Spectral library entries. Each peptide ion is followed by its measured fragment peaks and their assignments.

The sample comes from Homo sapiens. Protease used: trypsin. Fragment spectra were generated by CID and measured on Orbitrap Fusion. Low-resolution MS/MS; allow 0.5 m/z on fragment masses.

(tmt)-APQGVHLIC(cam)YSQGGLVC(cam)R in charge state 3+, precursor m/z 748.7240
(396.39,0.16)
(410.54,1.00) <b_6^2>
(434.36,0.06) <y_3>
(452.99,0.10)
(466.95,0.68) <b_7^2>
(509.61,0.09)
(515.03,0.06)
(523.55,0.43) <b_8^2>
(558.10,0.19)
(583.54,0.14) <b_4>
(589.55,0.07)
(603.66,0.39) <b_9^2>
(639.59,0.10)
(643.85,0.09)
(654.44,0.10) <a_5>
(661.32,0.25) <y_6>
(662.39,0.06) <y_6 M+1>
(667.48,0.07)
(671.07,0.08)
(682.45,0.57) <b_5>
(683.54,0.08) <b_5 M+1>
(685.01,0.17) <b_10^2>
(694.63,0.04)
(695.92,0.16)
(706.45,0.05)
(713.38,0.22) <y_12^2>
(716.77,0.16)
(719.67,0.14)
(722.37,0.05)
(727.62,0.31)
(728.84,0.06)
(730.64,0.10)
(732.46,0.05)
(734.41,0.06)
(736.74,0.06)
(740.12,0.05)
(772.30,0.05) <y_7-NH3>
(781.96,0.13) <y_13^2>
(783.54,0.14) <b_12-H2O^2>
(789.31,0.12) <y_7>
(792.39,0.16) <b_12^2>
(819.31,0.10) <b_6>
(820.96,0.12) <b_13^2>
(849.49,0.14) <b_14^2>
(860.04,0.07) <y_15^2>
(876.54,0.34) <y_8>
(892.03,0.06)
(906.02,0.16) <b_15^2>
(945.04,0.04)
(946.53,0.05) <b_16-H2O^2>
(955.11,0.07)
(955.82,0.11) <b_16^2>
(972.86,0.06)
(1035.93,0.06)
(1039.19,0.26)
(1040.38,0.10)
(1043.66,0.09)
(1045.58,0.15) <b_8>
(1199.25,0.45) <y_10>
(1200.44,0.23) <y_10 M+1>
(1312.39,0.24) <y_11>
(1313.44,0.15) <y_11 M+1>
(1425.61,0.09) <y_12>
(1426.65,0.04) <y_12 M+1>
Probability: 99%